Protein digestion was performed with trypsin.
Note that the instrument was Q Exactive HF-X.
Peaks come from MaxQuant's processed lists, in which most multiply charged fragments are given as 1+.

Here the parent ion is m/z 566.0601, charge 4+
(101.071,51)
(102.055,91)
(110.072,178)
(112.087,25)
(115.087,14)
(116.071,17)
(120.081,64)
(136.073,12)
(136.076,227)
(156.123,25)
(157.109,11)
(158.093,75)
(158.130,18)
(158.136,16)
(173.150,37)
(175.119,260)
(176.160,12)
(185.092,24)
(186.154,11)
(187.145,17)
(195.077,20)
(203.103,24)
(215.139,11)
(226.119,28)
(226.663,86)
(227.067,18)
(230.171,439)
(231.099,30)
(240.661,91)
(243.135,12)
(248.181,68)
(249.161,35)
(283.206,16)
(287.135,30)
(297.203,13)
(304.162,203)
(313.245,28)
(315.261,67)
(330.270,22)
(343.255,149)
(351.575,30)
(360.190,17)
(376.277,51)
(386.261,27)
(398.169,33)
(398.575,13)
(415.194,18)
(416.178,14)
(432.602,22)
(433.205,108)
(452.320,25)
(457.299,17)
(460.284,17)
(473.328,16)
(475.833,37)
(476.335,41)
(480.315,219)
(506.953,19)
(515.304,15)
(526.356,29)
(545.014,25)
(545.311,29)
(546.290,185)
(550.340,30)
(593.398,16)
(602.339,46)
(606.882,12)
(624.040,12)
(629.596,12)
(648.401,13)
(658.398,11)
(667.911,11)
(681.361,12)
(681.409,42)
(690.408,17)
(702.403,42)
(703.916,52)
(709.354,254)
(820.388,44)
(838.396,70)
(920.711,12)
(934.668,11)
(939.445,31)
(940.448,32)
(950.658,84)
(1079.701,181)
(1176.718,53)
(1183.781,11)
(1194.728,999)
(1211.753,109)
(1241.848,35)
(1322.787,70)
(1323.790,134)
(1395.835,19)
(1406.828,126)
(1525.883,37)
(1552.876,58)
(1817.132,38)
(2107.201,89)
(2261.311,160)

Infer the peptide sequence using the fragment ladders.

Neutral precursor mass: 2260.211 Da, from m/z 566.0601 at charge 4+.

From the C-terminus, the y series, with water plus one proton (19.018) as its origin:
y1 175.119: +156.101 = R
y2 304.162: +129.043 = E
y3 433.205: +129.043 = E
y4 546.290: +113.085 = L/I
y5 709.354: +163.064 = Y
y6 838.396: +129.042 = E
y7 939.445: +101.049 = T
From the final y ion to the full peptide (MH+): 1321.77 = residues left unassigned

b fragments, read from the N-terminus, starting with one proton (1.007):
b1 343.255: +342.248 = L/I with the terminal +229.16
b2 480.315: +137.060 = H
b3 593.398: +113.083 = L/I
b4 950.658: +357.260 = K(+229.16)
b5 1079.701: +129.043 = E
b6 1194.728: +115.027 = D
b7 1322.787: +128.059 = Q
b9 1552.876: +230.089 = a gap consistent with E + T, or M + V

Answer: the peptide is (tmt)-LHLK(tmt)EDQTEYLEER, with calculated mass 2260.211 Da. The ladders do not distinguish L from I.

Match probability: 0.99
Assignments: 101.07: immonium Q; 102.06: immonium E; 110.07: immonium H; 112.09: immonium R-NH3; 136.08: immonium Y; 157.11: y1-H2O; 158.09: y1-NH3; 175.12: y1; 203.10: internal TE-CO; 215.14: internal LE-CO; 230.17: whole tag; 231.10: internal TE; 240.66: b2(2+); 243.14: internal LE; 287.14: y2-NH3; 297.20: b3(2+); 304.16: y2; 315.26: a1; 343.26: b1; 415.19: y3-H2O; 416.18: y3-NH3; 433.21: y3; 452.32: a2; 475.83: b4(2+); 476.34: b4(2+) M+1; 480.32: b2; 546.29: y4; 593.40: b3; 602.34: internal K(tmt)ED; 709.35: y5; 820.39: y6-H2O; 838.40: y6; 939.45: y7; 940.45: y7 M+1; 950.66: b4; 1079.70: b5; 1176.72: b6-H2O; 1194.73: b6; 1322.79: b7; 1552.88: b9